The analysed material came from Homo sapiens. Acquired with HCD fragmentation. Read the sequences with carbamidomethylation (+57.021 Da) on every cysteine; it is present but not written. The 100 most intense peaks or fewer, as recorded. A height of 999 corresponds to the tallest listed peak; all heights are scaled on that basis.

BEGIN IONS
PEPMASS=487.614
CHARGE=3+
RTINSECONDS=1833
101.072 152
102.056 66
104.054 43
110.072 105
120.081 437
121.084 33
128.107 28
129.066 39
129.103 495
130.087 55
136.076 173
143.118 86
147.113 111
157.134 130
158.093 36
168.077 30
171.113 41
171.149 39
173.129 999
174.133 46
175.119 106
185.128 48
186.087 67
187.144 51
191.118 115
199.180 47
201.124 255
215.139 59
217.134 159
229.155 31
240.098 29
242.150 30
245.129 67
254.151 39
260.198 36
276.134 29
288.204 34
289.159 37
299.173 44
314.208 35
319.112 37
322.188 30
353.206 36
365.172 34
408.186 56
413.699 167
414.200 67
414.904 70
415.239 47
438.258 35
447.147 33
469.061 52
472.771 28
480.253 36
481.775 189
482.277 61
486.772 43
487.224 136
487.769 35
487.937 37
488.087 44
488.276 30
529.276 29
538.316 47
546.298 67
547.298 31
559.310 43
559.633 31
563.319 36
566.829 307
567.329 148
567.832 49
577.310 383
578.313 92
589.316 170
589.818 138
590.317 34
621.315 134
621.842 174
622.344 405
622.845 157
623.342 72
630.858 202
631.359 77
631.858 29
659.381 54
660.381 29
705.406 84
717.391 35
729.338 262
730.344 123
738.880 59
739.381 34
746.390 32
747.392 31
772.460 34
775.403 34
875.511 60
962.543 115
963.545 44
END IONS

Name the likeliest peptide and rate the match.
  SLQGISGLKPTGFR: 99%

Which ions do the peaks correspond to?
173.129: a2; 120.081: imm F; 622.344: y12-17^2; 577.310: y5; 566.829: y11^2; 201.124: b2; 630.858: y12^2; 481.775: y9^2; 622.845: y12-17^2 M+1; 101.072: imm Q; 567.329: y11^2 M+1; 962.543: y9; 175.119: y1; 578.313: y5 M+1; 143.118: int GI-28; 705.406: y6; 631.359: y12^2 M+1; 623.342: y12-17^2 M+2; 186.087: int QG; 482.277: y9^2 M+1; 875.511: y8; 567.832: y11^2 M+2; 538.316: y10^2; 174.133: a2 M+1; 963.545: y9 M+1; 299.173: int LQG; 171.113: int GI; 289.159: y5^2; 353.206: y6^2; 480.253: y4; 158.093: y1-17; 438.258: y8^2; 121.084: imm F M+1; 242.150: int LQ; 322.188: y2; 631.858: y12^2 M+2; 472.771: y9-18^2

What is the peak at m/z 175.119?
It is y1 at m/z 175.119: the last residue (R), charge 1+.